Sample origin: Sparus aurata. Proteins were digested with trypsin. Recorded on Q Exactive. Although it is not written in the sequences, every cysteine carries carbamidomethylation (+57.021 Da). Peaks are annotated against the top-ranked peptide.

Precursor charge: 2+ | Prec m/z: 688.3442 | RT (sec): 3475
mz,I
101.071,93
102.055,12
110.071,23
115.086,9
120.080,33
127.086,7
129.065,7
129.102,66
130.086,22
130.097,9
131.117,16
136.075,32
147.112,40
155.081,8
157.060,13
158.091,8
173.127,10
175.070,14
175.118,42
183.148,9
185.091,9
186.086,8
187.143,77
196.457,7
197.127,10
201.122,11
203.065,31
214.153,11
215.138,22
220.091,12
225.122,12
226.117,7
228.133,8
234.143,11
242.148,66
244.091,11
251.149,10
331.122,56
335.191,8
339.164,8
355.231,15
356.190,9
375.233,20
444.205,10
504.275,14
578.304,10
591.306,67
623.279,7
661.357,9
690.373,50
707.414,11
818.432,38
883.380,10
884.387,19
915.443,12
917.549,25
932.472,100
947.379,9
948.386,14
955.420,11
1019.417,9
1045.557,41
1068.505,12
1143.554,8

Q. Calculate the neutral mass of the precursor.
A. Take the m/z, subtract 1.00728, multiply what remains by 2, and you get 1374.674 Da.

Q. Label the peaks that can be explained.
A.
101.071: imm(Q)
102.055: imm(E)
158.091: y1-17
175.070: a2
175.118: y1
203.065: b2
331.122: b3
356.190: int. QLN
375.233: y3
444.205: b4
504.275: y4
578.304: y10-18^2+
591.306: y5
690.373: y6
818.432: y7
915.443: y8-17
932.472: y8
1045.557: y9

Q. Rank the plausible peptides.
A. SDQLNQVSESLR
Estimated confidence: 0.99